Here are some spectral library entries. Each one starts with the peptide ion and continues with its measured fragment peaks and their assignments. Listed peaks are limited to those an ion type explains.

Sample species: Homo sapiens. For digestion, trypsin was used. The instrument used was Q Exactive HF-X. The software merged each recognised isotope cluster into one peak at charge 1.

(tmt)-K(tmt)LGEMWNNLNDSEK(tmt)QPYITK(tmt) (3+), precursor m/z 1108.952
230.170 : 100 [intact tag]
261.124 : 4 [internal PY]
376.276 : 27 [y1]
477.324 : 33 [y2]
559.434 : 8 [a1]
587.429 : 26 [b1]
590.408 : 13 [y3]
672.518 : 4 [a2]
700.513 : 8 [b2]
702.399 : 7 [internal SEK(tmt)Q]
753.473 : 5 [y4]
757.535 : 4 [b3]
850.525 : 54 [y5]
858.583 : 3 [a4]
886.577 : 15 [b4]
961.561 : 6 [y6-NH3]
978.584 : 6 [y6]
989.624 : 3 [a5]
1017.619 : 11 [b5]
1175.706 : 5 [a6]
1203.698 : 6 [b6]
1317.739 : 14 [b7]
1335.843 : 17 [y7]
1431.782 : 20 [b8]
1464.885 : 4 [y8]
1544.869 : 6 [b9]
1551.917 : 37 [y9]
1658.909 : 5 [b10]
1666.943 : 6 [y10]
1756.913 : 3 [b11-NH3]
1773.939 : 15 [b11]
1780.988 : 6 [y11]
1894.072 : 3 [y12]
1990.011 : 4 [b13]
2008.118 : 3 [y13]
2319.272 : 6 [a14]
2347.273 : 12 [b14]
2447.334 : 7 [a15]
2458.303 : 3 [b15-NH3]
2475.328 : 19 [b15]
2707.448 : 4 [a17]
2735.444 : 6 [b17]
2848.529 : 3 [b18]
3324.849 : 98 [precursor]
Confidence: 99%